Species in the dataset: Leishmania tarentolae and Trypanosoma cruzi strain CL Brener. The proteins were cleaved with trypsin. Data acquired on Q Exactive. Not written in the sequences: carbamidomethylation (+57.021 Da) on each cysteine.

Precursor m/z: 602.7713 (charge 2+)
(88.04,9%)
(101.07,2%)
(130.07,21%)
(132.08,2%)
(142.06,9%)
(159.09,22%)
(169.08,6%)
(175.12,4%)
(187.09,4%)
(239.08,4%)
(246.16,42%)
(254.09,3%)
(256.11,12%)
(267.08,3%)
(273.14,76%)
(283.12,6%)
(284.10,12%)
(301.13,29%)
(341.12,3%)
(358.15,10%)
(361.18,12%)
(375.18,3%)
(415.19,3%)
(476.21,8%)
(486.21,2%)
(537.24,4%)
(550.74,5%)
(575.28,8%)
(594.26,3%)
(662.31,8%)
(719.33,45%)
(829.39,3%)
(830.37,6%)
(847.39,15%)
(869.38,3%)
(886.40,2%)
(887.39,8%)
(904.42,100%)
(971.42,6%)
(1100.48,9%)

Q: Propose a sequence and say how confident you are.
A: NWGQGSVDDAR (99%)

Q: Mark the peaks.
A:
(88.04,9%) [immonium D]
(101.07,2%) [immonium Q]
(130.07,21%) [none]
(132.08,2%) [none]
(142.06,9%) [none]
(159.09,22%) [immonium W]
(169.08,6%) [none]
(175.12,4%) [y1]
(187.09,4%) [none]
(239.08,4%) [none]
(246.16,42%) [y2]
(254.09,3%) [none]
(256.11,12%) [none]
(267.08,3%) [none]
(273.14,76%) [a2]
(283.12,6%) [b2-H2O]
(284.10,12%) [b2-NH3]
(301.13,29%) [b2]
(341.12,3%) [b3-NH3]
(358.15,10%) [b3]
(361.18,12%) [y3]
(375.18,3%) [none]
(415.19,3%) [y8-H2O^2]
(476.21,8%) [y4]
(486.21,2%) [b4]
(537.24,4%) [y10-NH3^2]
(550.74,5%) [none]
(575.28,8%) [y5]
(594.26,3%) [precursor-NH3^2]
(662.31,8%) [y6]
(719.33,45%) [y7]
(829.39,3%) [y8-H2O]
(830.37,6%) [y8-NH3]
(847.39,15%) [y8]
(869.38,3%) [none]
(886.40,2%) [y9-H2O]
(887.39,8%) [y9-NH3]
(904.42,100%) [y9]
(971.42,6%) [none]
(1100.48,9%) [none]

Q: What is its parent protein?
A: RNA-binding protein, putative (Tc00.1047053511727.270, Q4DY32, Trypanosoma cruzi), residues 82 to 92; the same sequence is also encoded elsewhere (other genes: 1).

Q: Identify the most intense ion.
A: The signal at m/z 904.42 corresponds to y9, namely the last 9 residues (GQGSVDDAR), charge 1+.

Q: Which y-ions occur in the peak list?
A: y1, y2, y3, y4, y5, y6, y7, y8 and y9.